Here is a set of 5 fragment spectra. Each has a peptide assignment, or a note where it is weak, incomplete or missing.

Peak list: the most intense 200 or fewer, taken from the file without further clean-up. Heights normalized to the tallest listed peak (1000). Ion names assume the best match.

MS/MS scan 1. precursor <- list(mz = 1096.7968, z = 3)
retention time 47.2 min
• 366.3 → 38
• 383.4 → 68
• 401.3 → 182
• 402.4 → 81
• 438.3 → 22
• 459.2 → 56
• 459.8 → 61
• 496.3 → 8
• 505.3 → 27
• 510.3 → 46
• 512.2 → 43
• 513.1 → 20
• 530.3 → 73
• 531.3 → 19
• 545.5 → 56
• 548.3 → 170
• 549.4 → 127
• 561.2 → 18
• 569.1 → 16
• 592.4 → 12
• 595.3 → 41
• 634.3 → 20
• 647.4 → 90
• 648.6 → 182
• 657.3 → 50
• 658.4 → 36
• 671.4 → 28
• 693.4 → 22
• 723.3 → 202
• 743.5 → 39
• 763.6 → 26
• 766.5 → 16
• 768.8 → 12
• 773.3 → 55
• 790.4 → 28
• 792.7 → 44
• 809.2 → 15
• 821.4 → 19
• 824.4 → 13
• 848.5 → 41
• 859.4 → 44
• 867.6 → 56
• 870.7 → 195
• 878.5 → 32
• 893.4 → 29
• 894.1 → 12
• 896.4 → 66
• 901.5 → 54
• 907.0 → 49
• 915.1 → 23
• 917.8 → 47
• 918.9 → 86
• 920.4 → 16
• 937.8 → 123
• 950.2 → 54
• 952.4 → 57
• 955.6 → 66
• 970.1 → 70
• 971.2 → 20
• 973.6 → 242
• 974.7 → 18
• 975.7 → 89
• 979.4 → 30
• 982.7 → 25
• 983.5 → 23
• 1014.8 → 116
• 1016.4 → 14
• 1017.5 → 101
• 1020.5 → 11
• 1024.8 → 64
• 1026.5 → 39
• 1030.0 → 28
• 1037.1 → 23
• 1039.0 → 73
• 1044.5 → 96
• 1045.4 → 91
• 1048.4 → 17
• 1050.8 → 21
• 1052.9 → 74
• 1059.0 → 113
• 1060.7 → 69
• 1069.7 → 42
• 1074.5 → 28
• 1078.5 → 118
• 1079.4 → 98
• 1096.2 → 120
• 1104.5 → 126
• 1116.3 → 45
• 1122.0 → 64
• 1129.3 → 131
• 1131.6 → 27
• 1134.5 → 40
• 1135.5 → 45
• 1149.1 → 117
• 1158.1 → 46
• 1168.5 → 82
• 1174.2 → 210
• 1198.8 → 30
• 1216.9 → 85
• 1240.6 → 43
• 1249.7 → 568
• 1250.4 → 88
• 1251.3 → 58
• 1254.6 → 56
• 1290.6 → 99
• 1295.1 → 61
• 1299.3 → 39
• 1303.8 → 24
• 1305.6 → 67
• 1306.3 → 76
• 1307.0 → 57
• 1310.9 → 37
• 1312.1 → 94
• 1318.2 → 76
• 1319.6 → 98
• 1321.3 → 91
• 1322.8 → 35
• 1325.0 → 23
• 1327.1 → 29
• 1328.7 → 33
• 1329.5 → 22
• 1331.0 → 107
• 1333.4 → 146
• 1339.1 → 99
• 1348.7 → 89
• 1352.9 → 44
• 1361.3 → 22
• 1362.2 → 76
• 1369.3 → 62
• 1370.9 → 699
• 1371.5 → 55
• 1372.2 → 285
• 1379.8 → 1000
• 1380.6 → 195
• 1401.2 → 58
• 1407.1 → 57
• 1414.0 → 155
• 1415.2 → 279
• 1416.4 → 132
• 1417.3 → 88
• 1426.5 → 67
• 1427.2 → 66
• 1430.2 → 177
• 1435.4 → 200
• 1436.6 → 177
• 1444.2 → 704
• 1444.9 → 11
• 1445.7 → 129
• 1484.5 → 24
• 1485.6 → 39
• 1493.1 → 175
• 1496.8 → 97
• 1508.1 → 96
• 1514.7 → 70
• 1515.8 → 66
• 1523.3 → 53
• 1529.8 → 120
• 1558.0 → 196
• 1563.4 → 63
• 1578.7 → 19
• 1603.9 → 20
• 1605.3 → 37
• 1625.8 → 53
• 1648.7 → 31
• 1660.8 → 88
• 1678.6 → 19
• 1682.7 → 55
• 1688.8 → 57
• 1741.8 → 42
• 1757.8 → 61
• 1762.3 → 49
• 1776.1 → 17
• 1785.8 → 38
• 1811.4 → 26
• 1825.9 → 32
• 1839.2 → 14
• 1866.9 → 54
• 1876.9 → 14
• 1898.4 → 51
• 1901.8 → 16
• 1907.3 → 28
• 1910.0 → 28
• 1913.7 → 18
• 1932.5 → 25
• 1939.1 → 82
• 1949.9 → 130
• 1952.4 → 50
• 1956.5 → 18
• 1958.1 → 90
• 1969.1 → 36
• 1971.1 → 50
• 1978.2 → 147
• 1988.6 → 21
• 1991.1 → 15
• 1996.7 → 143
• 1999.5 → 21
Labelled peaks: 401.3 (y(3)) | 548.3 (y(4)) | 647.4 (y(5)) | 973.6 (y(9)) | 1348.7 (y(14)) | 1249.7 (y(25)(2+)) | 1379.8 (y(27)(2+)) | 459.2 (b(4)) | 790.4 (b(7)) | 893.4 (b(8)) | 1134.5 (b(11)) | 1014.8 (b(19)(2+)) | 1370.9 (b(28)(2+)) | 1444.2 (b(29)(2+)) | 1493.1 (b(30)(2+)) | 1558.0 (b(31)(2+)) | 512.2 (b(5)-H2O) | 1078.5 (b(21)(2+) or y(21)(2+)) | 513.1 (b(5)-H2O 13C) | 974.7 (y(9) 13C)
Candidate peptides:
1) LDTEAPYCGPSSYNQGQESGAGCGPGDVFPER (0.90)
Molecular formula: C138H202N38O52S2
Precursor error: -2.6 ppm

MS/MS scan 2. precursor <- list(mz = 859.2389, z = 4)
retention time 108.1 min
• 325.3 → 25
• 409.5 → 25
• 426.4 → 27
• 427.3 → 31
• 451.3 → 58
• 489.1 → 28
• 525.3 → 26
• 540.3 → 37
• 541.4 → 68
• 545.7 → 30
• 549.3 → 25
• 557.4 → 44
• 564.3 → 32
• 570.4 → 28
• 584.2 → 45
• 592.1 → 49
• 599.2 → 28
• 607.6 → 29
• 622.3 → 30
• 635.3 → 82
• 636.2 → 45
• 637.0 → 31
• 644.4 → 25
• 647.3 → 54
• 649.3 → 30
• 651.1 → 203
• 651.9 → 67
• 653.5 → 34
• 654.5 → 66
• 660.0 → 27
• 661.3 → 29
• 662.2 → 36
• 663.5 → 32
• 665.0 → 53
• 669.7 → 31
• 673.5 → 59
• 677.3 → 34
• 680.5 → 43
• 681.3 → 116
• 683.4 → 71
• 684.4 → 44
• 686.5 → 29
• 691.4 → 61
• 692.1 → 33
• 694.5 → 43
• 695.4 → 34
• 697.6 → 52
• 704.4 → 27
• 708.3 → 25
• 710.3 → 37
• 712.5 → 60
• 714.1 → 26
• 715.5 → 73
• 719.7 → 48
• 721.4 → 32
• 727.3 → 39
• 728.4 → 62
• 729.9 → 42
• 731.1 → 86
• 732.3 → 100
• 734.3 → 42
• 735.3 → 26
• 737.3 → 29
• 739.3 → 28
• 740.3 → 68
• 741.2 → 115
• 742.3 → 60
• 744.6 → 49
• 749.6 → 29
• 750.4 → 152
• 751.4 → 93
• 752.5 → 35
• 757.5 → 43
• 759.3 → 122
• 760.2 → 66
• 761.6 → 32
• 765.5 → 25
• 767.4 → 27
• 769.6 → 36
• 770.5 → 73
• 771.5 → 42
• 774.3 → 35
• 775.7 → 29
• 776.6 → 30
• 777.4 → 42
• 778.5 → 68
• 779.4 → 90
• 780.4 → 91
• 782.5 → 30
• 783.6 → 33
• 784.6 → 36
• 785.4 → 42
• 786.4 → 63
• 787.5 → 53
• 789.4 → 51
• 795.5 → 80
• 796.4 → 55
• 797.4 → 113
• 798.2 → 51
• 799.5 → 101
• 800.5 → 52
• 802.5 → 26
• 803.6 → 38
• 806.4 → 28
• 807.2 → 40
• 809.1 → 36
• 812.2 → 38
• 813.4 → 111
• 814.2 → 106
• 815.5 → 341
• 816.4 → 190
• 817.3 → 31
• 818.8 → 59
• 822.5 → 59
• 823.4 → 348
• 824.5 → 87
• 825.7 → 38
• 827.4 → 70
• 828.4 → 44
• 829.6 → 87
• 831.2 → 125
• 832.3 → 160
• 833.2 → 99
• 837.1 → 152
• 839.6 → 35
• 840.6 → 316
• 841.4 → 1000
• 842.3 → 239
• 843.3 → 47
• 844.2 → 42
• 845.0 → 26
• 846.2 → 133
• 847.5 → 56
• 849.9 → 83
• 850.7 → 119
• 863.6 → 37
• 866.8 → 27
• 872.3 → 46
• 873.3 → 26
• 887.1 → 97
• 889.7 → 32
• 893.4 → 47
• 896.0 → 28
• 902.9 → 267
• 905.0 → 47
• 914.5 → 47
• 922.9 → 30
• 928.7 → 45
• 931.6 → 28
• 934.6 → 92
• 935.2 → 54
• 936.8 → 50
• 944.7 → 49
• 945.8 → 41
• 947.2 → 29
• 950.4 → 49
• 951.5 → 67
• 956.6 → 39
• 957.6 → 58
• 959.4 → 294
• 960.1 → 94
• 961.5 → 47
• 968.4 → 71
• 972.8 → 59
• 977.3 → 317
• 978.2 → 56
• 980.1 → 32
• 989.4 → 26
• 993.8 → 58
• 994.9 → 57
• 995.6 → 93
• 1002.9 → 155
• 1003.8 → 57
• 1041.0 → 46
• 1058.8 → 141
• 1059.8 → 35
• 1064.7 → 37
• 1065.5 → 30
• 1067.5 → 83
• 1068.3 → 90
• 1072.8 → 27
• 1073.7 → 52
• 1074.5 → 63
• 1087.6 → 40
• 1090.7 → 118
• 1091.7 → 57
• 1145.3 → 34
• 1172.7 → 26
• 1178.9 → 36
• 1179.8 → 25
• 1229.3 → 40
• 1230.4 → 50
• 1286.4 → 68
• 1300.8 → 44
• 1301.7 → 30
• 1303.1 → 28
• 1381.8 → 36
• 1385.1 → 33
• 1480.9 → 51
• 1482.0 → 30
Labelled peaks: 564.3 (y(4)) | 635.3 (y(5)) | 750.4 (y(6)) | 977.3 (y(17)(2+)) | 728.4 (b(7)) | 841.4 (b(8)) | 1381.8 (b(13)) | 1480.9 (b(14)) | 741.2 (b(14)(2+)) | 846.2 (b(16)(2+)) | 959.4 (b(18)(2+)) | 1002.9 (b(19)(2+)) | 1067.5 (b(20)(2+)) | 732.3 (y(6)-H2O) | 823.4 (b(8)-H2O) | 780.4 (b(15)-H2O(2+)) | 837.1 (b(16)-H2O(2+)) | 902.9 (b(17)(2+) or y(24)(3+)) | 636.2 (y(5) 13C) | 751.4 (y(6) 13C) | 824.5 (b(8)-H2O 13C) | 842.3 (b(8) 13C) | 1482.0 (b(14) 13C)
Candidate peptides:
1) TLADLTLLDSPIKVPLLLSEPIN(deam)IIDALEM(ox)R (0.65)
2) TLADLTLLDSPIKVPLLLSEPINIIDALEM(ox)R isolated at M+1 (0.15)

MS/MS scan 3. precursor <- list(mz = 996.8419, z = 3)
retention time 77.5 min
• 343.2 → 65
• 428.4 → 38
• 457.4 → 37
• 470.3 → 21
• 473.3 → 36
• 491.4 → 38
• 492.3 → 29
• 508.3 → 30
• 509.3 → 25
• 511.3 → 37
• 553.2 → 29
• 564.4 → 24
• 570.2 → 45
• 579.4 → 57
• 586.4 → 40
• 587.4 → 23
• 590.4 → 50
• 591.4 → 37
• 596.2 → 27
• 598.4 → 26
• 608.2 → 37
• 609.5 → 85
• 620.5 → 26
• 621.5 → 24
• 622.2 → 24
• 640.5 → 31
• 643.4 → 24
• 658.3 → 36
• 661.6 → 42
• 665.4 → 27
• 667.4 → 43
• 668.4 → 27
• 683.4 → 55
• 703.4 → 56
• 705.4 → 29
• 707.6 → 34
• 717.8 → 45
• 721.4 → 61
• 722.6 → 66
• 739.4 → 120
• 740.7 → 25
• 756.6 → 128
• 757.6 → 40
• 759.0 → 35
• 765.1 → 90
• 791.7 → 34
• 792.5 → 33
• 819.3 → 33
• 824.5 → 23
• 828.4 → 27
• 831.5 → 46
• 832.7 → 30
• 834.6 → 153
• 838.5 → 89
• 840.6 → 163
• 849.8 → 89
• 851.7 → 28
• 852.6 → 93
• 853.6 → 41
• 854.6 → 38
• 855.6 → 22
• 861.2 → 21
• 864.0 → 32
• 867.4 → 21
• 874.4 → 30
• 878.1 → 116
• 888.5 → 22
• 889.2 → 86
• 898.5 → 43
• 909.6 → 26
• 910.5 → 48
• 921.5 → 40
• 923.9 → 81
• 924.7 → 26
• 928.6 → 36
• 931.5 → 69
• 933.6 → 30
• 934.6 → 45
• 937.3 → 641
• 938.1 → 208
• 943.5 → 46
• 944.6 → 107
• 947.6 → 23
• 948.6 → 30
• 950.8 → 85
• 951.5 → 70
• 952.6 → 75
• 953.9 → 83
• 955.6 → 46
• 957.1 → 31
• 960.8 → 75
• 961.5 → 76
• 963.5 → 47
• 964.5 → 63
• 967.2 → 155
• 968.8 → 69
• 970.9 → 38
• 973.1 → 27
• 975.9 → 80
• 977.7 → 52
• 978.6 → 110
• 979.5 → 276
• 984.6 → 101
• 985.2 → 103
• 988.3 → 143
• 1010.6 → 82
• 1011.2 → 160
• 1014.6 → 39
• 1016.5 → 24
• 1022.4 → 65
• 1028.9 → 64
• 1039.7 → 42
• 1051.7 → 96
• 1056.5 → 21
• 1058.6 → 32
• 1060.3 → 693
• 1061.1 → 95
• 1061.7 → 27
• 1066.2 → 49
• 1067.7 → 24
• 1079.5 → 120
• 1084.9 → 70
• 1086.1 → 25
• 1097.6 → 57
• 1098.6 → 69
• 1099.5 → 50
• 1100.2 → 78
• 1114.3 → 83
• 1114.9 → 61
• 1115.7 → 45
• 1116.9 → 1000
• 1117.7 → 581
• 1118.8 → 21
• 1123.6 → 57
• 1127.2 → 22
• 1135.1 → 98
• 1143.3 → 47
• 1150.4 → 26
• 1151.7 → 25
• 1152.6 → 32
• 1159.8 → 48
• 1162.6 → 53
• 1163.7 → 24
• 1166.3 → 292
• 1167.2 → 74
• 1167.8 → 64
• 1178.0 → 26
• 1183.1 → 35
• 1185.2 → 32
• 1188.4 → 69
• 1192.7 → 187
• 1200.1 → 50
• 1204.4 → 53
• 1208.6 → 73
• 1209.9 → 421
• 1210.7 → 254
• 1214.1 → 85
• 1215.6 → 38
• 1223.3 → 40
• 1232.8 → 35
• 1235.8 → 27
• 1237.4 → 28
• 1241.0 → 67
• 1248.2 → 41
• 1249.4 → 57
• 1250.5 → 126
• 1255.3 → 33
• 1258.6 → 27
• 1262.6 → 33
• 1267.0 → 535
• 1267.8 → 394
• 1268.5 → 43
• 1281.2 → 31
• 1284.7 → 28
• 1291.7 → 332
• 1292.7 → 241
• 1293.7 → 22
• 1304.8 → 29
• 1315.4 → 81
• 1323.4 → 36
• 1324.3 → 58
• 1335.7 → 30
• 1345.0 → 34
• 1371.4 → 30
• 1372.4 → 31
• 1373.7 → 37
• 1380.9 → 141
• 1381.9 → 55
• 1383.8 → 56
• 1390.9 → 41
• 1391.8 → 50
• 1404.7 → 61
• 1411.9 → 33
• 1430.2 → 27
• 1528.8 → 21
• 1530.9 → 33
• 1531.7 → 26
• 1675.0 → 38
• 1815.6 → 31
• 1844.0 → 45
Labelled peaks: 1528.8 (y(13)) | 765.1 (y(13)(2+)) | 838.5 (y(14)(2+)) | 889.2 (y(15)(2+)) | 937.3 (y(16)(2+)) | 1011.2 (y(17)(2+)) | 1060.3 (y(18)(2+)) | 1116.9 (y(19)(2+)) | 1209.9 (y(21)(2+)) | 1267.0 (y(22)(2+)) | 1380.9 (y(24)(2+)) | 343.2 (b(3)) | 570.2 (b(5)) | 1079.5 (b(19)(2+)) | 1051.7 (y(18)-H2O(2+)) | 852.6 (b(8)-NH3) | 739.4 (b(7)-NH3 or y(19)-H2O(3+)) | 853.6 (b(8)-NH3 13C)
Candidate peptides:
1) LNDLNSVLVM(ox)PTFHVPFTDLQ(deam)VPSC(cam)K (0.30)

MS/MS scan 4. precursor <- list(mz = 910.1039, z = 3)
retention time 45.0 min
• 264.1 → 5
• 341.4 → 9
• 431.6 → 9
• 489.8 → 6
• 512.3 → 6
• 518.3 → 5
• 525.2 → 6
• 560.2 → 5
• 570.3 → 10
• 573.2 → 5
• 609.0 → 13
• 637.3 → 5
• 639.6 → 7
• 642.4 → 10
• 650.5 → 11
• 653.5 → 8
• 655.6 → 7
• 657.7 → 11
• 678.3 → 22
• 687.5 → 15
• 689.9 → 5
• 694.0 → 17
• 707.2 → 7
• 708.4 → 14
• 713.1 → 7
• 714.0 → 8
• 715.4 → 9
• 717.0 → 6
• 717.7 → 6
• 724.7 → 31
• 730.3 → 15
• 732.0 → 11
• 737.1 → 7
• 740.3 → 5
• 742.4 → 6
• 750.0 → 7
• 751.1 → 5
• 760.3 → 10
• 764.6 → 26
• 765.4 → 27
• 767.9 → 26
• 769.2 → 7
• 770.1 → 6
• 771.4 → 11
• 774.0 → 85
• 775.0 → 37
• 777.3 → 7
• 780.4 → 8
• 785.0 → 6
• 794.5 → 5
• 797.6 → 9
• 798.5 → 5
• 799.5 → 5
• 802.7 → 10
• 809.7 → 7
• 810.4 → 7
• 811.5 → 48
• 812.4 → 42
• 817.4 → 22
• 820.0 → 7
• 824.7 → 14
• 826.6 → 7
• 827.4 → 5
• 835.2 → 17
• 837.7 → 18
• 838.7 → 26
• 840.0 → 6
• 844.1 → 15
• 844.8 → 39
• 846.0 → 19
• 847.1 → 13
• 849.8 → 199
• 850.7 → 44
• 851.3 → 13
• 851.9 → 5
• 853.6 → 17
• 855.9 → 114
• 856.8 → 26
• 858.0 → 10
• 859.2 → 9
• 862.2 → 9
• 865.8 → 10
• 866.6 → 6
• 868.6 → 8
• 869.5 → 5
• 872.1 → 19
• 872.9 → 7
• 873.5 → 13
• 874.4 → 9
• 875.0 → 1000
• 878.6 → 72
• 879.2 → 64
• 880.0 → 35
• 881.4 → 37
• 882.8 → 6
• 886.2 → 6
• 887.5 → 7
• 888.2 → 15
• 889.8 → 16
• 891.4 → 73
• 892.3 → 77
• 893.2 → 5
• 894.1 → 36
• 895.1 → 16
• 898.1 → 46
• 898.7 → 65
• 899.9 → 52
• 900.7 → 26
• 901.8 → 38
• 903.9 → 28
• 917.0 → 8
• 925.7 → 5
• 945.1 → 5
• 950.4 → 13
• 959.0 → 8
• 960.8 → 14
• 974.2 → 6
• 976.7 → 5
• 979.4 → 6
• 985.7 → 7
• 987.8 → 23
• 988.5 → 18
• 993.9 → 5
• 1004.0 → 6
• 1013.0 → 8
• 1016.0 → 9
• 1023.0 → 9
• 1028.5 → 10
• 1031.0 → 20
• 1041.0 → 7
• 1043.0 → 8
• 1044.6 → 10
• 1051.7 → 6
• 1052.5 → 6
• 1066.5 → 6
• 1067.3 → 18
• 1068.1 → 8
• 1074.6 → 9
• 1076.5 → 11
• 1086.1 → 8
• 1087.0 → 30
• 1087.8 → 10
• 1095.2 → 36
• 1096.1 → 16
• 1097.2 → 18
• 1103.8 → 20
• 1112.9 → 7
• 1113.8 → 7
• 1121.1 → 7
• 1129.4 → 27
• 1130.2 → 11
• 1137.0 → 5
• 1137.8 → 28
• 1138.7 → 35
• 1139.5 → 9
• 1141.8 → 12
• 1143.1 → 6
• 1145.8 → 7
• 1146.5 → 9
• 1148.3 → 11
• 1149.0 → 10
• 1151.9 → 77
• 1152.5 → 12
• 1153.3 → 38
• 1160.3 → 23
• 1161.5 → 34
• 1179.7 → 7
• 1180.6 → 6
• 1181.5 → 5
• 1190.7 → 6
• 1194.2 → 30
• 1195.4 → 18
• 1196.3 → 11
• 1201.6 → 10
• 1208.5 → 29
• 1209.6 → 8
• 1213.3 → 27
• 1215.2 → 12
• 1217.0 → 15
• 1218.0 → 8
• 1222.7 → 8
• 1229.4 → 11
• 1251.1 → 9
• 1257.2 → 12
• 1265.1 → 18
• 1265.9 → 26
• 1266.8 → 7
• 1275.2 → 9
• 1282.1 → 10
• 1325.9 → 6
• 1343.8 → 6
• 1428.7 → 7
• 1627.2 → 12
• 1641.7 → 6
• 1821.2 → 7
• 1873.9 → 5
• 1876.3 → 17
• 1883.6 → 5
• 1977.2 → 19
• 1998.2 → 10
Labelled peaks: no assignments
Candidate peptides: no reliable match

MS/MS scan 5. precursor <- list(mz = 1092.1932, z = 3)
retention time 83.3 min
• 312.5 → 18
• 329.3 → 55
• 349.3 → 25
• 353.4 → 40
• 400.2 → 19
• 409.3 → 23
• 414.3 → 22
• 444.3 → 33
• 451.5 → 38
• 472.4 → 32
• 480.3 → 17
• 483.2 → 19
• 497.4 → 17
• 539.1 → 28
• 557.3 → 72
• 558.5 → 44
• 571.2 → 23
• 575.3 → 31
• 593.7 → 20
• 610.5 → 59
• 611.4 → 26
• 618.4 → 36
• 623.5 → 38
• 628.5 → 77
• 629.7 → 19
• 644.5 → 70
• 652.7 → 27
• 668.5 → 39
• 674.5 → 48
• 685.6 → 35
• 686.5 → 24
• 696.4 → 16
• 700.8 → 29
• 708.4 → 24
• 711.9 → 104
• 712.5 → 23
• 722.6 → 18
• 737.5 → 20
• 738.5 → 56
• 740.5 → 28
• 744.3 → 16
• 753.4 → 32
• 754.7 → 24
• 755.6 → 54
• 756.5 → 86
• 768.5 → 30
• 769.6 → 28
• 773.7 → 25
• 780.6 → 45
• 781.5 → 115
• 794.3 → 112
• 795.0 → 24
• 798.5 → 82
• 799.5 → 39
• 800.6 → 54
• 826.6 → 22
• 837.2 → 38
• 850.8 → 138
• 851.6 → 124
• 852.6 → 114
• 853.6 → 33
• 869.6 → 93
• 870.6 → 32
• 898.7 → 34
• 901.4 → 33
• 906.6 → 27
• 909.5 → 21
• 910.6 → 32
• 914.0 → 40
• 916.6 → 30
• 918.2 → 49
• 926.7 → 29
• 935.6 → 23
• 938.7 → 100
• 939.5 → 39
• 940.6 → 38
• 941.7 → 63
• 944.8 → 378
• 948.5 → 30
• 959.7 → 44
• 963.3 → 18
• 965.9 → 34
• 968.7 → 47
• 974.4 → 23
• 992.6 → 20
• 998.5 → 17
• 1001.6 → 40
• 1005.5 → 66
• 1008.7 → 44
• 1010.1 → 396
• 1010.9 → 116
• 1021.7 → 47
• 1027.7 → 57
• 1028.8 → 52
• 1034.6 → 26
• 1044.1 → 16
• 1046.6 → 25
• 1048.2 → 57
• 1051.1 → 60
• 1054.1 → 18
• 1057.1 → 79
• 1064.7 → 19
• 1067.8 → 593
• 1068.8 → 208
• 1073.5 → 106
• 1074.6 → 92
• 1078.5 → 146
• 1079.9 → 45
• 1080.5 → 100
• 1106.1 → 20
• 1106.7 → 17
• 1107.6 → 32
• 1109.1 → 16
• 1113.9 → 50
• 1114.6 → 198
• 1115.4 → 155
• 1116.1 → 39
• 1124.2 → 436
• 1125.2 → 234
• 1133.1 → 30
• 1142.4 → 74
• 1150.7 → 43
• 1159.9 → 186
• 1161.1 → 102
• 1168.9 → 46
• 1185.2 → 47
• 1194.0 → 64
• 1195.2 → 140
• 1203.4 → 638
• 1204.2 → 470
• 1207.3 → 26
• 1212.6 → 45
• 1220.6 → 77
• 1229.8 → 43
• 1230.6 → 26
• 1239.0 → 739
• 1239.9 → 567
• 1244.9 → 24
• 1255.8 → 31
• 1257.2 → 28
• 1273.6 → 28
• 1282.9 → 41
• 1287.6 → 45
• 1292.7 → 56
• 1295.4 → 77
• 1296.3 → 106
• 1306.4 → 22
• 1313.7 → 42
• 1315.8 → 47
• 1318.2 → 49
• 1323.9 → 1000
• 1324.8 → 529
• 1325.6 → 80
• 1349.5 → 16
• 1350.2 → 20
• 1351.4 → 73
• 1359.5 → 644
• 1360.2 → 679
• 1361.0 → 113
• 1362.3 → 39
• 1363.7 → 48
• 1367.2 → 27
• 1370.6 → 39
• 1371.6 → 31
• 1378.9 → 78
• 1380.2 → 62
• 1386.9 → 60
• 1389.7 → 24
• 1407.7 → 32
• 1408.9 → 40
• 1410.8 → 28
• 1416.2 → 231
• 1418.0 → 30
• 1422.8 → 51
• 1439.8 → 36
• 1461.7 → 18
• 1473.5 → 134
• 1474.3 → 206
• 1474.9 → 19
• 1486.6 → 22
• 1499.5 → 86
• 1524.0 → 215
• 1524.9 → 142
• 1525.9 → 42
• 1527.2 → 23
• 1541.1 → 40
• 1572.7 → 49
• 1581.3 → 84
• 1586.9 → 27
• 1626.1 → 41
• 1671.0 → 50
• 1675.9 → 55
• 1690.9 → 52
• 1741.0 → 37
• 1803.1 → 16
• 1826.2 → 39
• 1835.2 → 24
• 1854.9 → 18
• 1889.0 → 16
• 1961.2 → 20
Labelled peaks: 1422.8 (y(12)) | 711.9 (y(12)(2+)) | 850.8 (y(14)(2+)) | 1010.1 (y(17)(2+)) | 1067.8 (y(18)(2+)) | 1124.2 (y(19)(2+)) | 1159.9 (y(20)(2+)) | 1203.4 (y(21)(2+)) | 1239.0 (y(22)(2+)) | 1323.9 (y(24)(2+)) | 1359.5 (y(25)(2+)) | 1416.2 (y(26)(2+)) | 1581.3 (y(29)(2+)) | 329.3 (b(3)) | 444.3 (b(4)) | 557.3 (b(5)) | 798.5 (b(8)) | 869.6 (b(9)) | 1255.8 (b(13)) | 781.5 (b(8)-NH3) | 944.8 (y(16)(2+) or y(26)(3+)) | 1473.5 (y(27)(2+) or b(15)) | 799.5 (b(8) 13C) | 870.6 (b(9) 13C)
Candidate peptides:
1) LNTDIAGLASAIDMSTN(deam)YNSDSLHFSNVFR (0.55)
2) LNTDIAGLASAIDMSTNYN(deam)SDSLHFSNVFR (0.10)
3) LNTDIAGLASAIDMSTNYNSDSLHFSN(deam)VFR (0.10)

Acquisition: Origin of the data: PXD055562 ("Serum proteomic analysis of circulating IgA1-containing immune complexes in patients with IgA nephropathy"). Organism(s): Homo sapiens. Cleaved with trypsin. Which instrument? LTQ Orbitrap Velos. The fragment scans are low resolution (about ±0.5 m/z).